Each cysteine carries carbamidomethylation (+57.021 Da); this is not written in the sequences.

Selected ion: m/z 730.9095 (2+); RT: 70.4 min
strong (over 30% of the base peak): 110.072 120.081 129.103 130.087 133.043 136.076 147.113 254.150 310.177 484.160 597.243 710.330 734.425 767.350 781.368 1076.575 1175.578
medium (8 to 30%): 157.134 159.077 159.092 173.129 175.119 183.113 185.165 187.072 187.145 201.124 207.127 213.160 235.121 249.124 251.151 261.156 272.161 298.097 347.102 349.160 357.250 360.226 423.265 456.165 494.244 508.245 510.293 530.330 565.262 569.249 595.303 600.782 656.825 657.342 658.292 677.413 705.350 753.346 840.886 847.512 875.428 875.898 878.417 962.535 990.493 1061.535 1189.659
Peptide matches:
#1 LSAINDLGFGIVNK, 0.99
Modifications: none
Formula: C66H109N17O20
Calculated monoisotopic mass: 1459.8035 Da
Mass error: +0.7 ppm
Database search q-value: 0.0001
Neutral mass: 1459.804 Da
Peak identities:
- y1, 147.113
- y2, 261.156
- y3, 360.226
- y5, 530.330
- y7, 734.425
- y8, 847.512
- y9, 962.535
- y10, 1076.575
- y11, 1189.659
- b2, 201.124
- b3, 272.161
- y1-H2O, 129.103
- y1-NH3, 130.087
- b2-H2O, 183.113
- b3-H2O, 254.150
- a2, 173.129
- imm F, 120.081

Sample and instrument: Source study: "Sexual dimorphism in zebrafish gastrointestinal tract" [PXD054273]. The sample was taken from Danio rerio. GI tract homogenized in 1% SDS with sonication; proteins run ~2 cm into 12% SDS-PAGE, in-gel reduction, alkylation and trypsin digestion; peptides extracted with formic acid/acetonitrile; label-free LC-MS/MS on Q Exactive HF. The sample: material: gastrointestinal tract. The peptides result from digestion with trypsin. Spectra were recorded on Q Exactive HF using HCD fragmentation.